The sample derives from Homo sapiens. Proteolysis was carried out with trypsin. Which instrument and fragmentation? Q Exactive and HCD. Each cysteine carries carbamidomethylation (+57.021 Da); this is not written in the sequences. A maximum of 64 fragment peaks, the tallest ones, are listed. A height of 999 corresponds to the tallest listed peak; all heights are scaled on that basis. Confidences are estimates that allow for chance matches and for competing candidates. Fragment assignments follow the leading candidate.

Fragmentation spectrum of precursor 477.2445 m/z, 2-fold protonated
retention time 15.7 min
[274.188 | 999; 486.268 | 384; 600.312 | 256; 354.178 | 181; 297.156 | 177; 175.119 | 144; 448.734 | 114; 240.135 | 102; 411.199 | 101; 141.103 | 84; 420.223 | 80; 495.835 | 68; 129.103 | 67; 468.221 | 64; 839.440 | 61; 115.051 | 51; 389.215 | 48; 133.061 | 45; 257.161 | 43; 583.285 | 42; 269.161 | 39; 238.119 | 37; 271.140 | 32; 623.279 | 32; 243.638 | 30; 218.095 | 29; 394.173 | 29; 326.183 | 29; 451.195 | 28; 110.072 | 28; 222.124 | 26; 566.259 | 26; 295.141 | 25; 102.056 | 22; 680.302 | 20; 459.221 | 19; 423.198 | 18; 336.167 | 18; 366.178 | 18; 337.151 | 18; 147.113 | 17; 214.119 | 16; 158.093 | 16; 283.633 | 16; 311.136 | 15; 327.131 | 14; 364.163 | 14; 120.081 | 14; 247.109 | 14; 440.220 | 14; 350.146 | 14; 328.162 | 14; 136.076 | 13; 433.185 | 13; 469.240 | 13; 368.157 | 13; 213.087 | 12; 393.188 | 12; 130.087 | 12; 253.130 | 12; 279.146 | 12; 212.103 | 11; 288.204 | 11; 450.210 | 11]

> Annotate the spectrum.
175.119 (y1), 274.188 (y2), 389.215 (y3), 486.268 (y4), 243.638 (y4^2+), 600.312 (y5), 354.178 (b2), 468.221 (b3), 680.302 (b5), 158.093 (y1-NH3), 257.161 (y2-NH3), 469.240 (y4-NH3), 583.285 (y5-NH3), 336.167 (b2-H2O), 337.151 (b2-NH3), 450.210 (b3-H2O), 451.195 (b3-NH3), 326.183 (a2), 212.103 (int. NP), 213.087 (int. PD), 327.131 (int. NPD)

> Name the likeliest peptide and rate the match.
[Gln->pyro-Glu]-QK[GG]NPDVR
Confidence: firm, 99%

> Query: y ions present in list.
y1, y2, y3, y4 and y5.

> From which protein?
Ubiquitin carboxyl-terminal hydrolase 48 (USP48, Q86UV5), residues 200 to 206.